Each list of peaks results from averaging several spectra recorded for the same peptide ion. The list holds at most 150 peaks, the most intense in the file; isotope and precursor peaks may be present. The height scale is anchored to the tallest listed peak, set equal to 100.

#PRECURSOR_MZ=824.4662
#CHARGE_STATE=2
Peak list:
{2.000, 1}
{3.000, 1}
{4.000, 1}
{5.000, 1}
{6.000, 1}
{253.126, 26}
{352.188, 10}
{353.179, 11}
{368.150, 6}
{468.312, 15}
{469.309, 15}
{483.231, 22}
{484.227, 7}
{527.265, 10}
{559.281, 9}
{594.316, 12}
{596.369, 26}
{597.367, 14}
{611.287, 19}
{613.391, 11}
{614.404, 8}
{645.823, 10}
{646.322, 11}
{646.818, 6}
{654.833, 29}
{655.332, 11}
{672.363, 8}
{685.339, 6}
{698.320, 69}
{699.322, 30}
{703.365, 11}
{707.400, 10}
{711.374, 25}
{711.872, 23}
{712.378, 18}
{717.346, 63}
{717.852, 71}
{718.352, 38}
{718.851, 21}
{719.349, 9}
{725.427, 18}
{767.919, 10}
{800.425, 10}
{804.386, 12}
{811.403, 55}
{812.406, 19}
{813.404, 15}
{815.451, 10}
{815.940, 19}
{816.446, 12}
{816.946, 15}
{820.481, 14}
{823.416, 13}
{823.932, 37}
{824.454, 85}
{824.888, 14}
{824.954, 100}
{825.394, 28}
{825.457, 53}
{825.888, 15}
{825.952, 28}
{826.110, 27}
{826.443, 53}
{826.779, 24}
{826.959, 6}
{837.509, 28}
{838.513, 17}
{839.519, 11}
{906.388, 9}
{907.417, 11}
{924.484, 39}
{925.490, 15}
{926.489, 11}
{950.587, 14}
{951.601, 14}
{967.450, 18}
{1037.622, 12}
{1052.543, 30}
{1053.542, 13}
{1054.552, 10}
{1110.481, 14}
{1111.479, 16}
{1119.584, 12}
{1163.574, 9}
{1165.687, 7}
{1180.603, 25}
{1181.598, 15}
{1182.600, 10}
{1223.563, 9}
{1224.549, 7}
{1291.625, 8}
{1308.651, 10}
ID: LLLQQQLLSQMVPH, very high, 99%
Chemical formula: C74H126N20O20S | Share of listed intensity explained: 62% | Cleavages seen: 11 of 13 | Order not shown by the fragments: M11-V12, P13-H14
Fragment annotation:
- y2, 253.13
- b4, 468.31
- y4, 483.23
- y4 iso1, 484.23
- b5, 596.37
- b5 iso1, 597.37
- y5, 611.29
- y11-H2O++, 645.82
- y11-NH3++, 646.32
- y11-NH3++ iso1, 646.82
- y11++, 654.83
- y11++ iso1, 655.33
- y6, 698.32
- y6 iso1, 699.32
- b6-NH3, 707.40
- y12++, 711.37
- y12++ iso1, 711.87
- y12++ iso2, 712.38
- y13++, 767.92
- y7, 811.40
- y7 iso1, 812.41
- y7 iso2, 813.40
- precursor-H2O++, 815.45
- precursor-NH3++, 815.94
- precursor-NH3++ iso1, 816.45
- precursor-NH3++ iso2, 816.95
- b7-NH3, 820.48
- precursor++, 824.45
- precursor++ iso1, 824.95
- precursor++ iso2, 825.46
- precursor++ iso3, 825.95
- b7, 837.51
- b7 iso1, 838.51
- b7 iso2, 839.52
- y8, 924.48
- y8 iso1, 925.49
- y8 iso2, 926.49
- b8, 950.59
- b8 iso1, 951.60
- b9, 1037.62
- y9, 1052.54
- y9 iso1, 1053.54
- y9 iso2, 1054.55
- y10-NH3, 1163.57
- b10, 1165.69
- y10, 1180.60
- y10 iso1, 1181.60
- y10 iso2, 1182.60
- y11-NH3, 1291.63
- y11, 1308.65

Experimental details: Derived from Zea mays. Peptides were fragmented with CID.